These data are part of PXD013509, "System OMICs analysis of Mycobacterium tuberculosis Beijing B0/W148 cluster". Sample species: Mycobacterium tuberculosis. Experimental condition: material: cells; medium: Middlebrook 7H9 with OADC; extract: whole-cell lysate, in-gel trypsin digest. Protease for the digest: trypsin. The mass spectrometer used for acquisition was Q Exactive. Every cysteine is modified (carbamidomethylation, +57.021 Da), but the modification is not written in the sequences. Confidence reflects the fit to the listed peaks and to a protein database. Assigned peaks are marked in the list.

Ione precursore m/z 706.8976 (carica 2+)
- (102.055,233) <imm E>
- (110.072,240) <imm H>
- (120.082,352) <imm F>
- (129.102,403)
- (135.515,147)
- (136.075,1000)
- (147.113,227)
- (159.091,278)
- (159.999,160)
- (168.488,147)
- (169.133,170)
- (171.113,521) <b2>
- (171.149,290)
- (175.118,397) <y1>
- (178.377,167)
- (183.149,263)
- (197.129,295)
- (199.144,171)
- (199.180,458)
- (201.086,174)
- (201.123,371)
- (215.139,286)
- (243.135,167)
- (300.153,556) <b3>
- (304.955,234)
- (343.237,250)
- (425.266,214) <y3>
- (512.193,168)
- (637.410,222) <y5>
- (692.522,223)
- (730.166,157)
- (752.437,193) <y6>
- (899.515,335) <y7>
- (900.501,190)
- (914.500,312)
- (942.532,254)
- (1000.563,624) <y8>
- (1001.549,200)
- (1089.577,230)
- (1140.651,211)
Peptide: IGELTFDVIHLR
Chance of being right: 0.99
PTMs: none | Chemical formula: C65H105N17O18 | Monoisotopic mass: 1411.7823 Da | Mass error: -1.2 ppm | Intensity explained: 34% | Backbone bonds with an ion: 8 of 11 | Precursor neutral mass: 1411.781 Da | Order taken from the database: I1-G2, V8-I9, H10-L11